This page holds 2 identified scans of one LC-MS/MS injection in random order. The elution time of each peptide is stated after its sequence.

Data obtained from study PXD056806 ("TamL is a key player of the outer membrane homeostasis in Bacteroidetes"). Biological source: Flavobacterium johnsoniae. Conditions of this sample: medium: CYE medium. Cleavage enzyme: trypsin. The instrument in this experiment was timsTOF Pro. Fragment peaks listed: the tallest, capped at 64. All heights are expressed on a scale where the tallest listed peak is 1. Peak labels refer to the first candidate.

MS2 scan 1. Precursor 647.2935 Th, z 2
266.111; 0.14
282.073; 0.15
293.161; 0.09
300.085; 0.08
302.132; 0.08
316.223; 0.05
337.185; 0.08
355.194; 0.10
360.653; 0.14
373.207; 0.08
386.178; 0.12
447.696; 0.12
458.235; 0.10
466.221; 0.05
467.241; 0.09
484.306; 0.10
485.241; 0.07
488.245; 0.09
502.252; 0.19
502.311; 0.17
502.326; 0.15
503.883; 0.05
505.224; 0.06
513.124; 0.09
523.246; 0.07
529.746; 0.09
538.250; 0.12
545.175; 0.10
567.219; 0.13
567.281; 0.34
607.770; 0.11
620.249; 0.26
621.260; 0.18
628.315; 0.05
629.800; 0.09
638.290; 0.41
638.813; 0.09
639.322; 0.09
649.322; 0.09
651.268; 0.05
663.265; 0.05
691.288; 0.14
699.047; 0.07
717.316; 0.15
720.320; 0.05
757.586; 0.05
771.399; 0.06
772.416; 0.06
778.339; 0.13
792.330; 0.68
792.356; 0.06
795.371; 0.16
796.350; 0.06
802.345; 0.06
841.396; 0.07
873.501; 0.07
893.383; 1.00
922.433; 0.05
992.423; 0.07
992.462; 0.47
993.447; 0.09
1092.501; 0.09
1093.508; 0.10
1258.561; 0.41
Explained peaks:
| m/z | ion |
|---|---|
| 302.132 | b3+ |
| 373.207 | int(ATVT) |
| 502.252 | b5+ |
| 505.224 | y4+ |
| 538.250 | y10-H2O++ |
| 620.249 | y5+ |
| 638.290 | p-H2O++ |
| 691.288 | y6+ |
| 792.330 | y7+ |
| 893.383 | y8+ |
| 992.462 | y9+ |
| 1093.508 | y10+ |
Proposed peptide: EATVTTAN[+0.9840]NDEK
Certainty: strong
Elution time: 7.9 minutes

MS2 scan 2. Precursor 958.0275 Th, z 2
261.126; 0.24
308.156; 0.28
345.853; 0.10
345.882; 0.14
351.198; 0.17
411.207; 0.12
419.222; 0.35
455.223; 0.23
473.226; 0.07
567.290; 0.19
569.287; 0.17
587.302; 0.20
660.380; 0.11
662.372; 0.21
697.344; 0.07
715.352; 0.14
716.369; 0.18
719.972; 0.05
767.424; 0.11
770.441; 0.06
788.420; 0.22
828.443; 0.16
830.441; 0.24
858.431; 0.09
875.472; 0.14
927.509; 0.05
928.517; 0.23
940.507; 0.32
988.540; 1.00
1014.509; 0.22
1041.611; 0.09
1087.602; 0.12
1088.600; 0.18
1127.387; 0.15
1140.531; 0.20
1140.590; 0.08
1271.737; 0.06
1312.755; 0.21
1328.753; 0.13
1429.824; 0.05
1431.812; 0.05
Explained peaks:
| m/z | ion |
|---|---|
| 419.222 | y4+ |
| 569.287 | b6-H2O+ |
| 587.302 | b6+ |
| 660.380 | y6+ |
| 697.344 | b8-H2O+ |
| 715.352 | b8+ |
| 788.420 | y7+ |
| 828.443 | b9+ |
| 858.431 | y8-NH3+ |
| 875.472 | y8+ |
| 927.509 | b10+ |
| 988.540 | y9+ |
| 1087.602 | y10+ |
| 1271.737 | y12+ |
| 1328.753 | y13+ |
| 1429.824 | y14+ |
Proposed peptide: AAELTTGALVISQIQQSGK
Certainty: very strong
Elution time: 71.4 minutes